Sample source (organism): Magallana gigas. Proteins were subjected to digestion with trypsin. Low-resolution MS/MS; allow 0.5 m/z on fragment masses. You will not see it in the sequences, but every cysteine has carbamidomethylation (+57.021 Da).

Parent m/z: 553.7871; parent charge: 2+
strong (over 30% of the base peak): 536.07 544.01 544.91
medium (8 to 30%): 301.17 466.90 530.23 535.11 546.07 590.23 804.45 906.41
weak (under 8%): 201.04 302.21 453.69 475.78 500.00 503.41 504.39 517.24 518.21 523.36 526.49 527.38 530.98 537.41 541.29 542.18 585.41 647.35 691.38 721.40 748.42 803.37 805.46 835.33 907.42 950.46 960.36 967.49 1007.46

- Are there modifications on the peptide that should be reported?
  Negative.

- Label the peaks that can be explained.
  647.35 is y6, 748.42 is y7 +T, 950.46 is y9 +SD, 475.78 is y9++, 1007.46 is y10 +G, 960.36 is b10, 466.90 is y9-H2O++, 544.91 is parent-H2O++

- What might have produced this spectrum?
  VGSDTTQSAIK
Estimated probability: 0.99
Also possible: -

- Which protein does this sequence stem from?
  Amyloid protein-binding protein 2 (CGI_10025323, K1RBI7), residues 2014 to 2024 (not unique: other genes encoding it, 1).